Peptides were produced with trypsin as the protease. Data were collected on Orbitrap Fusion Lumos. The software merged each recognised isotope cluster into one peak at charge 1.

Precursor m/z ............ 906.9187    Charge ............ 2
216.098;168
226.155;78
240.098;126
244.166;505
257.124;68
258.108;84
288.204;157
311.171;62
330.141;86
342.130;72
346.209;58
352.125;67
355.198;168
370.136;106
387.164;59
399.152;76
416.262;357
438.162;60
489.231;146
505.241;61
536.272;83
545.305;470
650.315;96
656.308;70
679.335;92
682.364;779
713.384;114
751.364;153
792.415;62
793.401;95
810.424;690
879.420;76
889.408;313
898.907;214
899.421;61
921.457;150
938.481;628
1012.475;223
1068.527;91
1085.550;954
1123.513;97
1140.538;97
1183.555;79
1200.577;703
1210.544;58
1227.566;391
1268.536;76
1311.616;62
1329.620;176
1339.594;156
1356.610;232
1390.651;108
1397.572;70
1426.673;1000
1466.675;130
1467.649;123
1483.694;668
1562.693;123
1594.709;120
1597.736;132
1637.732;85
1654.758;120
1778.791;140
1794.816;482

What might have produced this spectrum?
TGGNGPEDFQQHEQIR (0.99)

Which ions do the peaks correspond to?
[(288.204, "y2"), (416.262, "y3"), (545.305, "y4"), (682.364, "y5"), (810.424, "y6"), (938.481, "y7"), (1085.550, "y8"), (1200.577, "y9"), (1329.620, "y10"), (1426.673, "y11"), (1483.694, "y12"), (1597.736, "y13"), (1654.758, "y14"), (216.098, "b3"), (330.141, "b4"), (387.164, "b5"), (1268.536, "b12"), (1397.572, "b13"), (792.415, "y6-18"), (793.401, "y6-17"), (921.457, "y7-17"), (1068.527, "y8-17"), (1183.555, "y9-17"), (1311.616, "y10-18"), (656.308, "y10-18(2+)"), (1466.675, "y12-17"), (1637.732, "y14-17"), (370.136, "b5-17"), (240.098, "EQ-18 internal"), (257.124, "QQ internal"), (258.108, "EQ internal"), (342.130, "PED internal"), (399.152, "GPED internal")]

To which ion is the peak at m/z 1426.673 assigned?
You are looking at y11 at m/z 1426.673, which corresponds to the last 11 residues (PEDFQQHEQIR), charge 1+.